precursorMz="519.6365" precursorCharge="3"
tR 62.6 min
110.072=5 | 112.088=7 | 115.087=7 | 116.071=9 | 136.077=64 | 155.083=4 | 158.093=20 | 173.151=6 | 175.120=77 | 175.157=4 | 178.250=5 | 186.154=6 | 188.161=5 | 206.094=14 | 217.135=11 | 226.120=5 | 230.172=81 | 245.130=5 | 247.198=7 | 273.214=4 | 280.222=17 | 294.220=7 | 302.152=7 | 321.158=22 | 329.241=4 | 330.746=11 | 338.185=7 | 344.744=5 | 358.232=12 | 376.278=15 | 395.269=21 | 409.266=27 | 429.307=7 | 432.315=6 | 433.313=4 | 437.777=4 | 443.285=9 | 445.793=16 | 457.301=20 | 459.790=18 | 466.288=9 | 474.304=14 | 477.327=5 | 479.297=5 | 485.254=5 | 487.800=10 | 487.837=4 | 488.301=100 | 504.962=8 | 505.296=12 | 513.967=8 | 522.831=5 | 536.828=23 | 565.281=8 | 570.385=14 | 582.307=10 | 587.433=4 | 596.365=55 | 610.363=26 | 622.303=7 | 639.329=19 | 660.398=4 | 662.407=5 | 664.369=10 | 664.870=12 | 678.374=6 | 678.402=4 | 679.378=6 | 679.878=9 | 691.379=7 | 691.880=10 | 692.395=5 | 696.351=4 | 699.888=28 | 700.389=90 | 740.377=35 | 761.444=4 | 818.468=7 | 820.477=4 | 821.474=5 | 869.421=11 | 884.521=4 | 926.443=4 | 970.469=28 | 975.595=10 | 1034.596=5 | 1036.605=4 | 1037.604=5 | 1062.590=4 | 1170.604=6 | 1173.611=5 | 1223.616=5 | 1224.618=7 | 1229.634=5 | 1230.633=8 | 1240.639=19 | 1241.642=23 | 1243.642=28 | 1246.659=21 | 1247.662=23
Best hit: [TMT6plex]-K[TMT6plex]TETGPFYR - confident
Modified residues: a TMT 6/10/11-plex tag on the N-terminus and a TMT 6/10/11-plex tag on K1; Calculated mass: 1555.8764 Da; Bond coverage: 8 of 8; From protein: Uncharacterized protein (Dhaf_0630, B8FV50); Taxon: Desulfitobacterium hafniense; Precursor neutral mass: 1555.888 Da; Order not fixed by the main ion series: none
Marked peaks: [(112.088, "imm R-NH3"), (136.077, "imm Y"), (158.093, "y1-NH3"), (175.120, "y1"), (230.172, "whole tag"), (294.220, "b1(2+)"), (302.152, "GPF internal"), (321.158, "y2-NH3"), (338.185, "y2"), (344.744, "b2(2+)"), (409.266, "b3(2+)"), (459.790, "b4(2+)"), (479.297, "b5-H2O(2+)"), (485.254, "y3"), (488.301, "b5(2+)"), (536.828, "b6(2+)"), (565.281, "y4-NH3"), (582.307, "y4"), (587.433, "b1"), (610.363, "b7(2+)"), (622.303, "y5-NH3"), (639.329, "y5"), (740.377, "y6"), (869.421, "y7"), (970.469, "y8"), (975.595, "b5")]

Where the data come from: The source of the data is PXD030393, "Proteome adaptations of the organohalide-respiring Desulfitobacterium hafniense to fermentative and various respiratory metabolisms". Taxon: Desulfitobacterium hafniense DCB-2. Recorded for this sample: strain: DCB-2; material: cells; extract: OFF-Gel peptide fraction; fraction: 12. Digestion of the proteins employed trypsin. Acquisition: HCD on Orbitrap Fusion Lumos.